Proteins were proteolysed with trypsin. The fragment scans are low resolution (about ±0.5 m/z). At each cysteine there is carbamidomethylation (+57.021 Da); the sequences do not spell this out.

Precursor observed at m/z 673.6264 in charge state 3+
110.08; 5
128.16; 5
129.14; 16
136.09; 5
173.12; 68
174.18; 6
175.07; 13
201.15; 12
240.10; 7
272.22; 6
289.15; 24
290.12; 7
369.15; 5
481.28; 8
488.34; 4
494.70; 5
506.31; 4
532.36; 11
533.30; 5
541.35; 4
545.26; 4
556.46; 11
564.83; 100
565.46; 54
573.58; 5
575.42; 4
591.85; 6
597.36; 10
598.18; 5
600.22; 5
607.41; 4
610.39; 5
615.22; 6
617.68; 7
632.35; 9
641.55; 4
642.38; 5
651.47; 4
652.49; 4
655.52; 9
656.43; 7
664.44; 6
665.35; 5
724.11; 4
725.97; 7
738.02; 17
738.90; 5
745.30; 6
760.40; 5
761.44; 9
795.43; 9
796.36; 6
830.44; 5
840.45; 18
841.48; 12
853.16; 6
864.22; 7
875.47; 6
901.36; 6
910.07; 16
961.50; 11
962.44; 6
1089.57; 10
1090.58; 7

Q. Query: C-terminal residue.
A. Arginine (R).

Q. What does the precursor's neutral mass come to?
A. Multiplying (m/z − 1.00728) by 3 gives a neutral mass of 2017.857 Da.

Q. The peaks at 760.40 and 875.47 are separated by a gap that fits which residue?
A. The observed gap, 115.07, agrees with the residue mass of aspartate (D), 115.03.

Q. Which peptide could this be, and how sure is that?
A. SINDDGSSDPRDIDQDNR (prob. 99%)

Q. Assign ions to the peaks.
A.
y1 175.07
y2 289.15
y4 532.36
y6 760.40
y7 875.47
y9++ 564.83
y13++ 738.02
y14++ 795.43
y15++ 853.16
y16++ 910.07
b2 201.15
b5 545.26
b10++ 494.70
y2-NH3 272.22
a2 173.12
y4 13C 533.30

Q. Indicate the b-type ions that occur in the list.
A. b2, b5 and b10.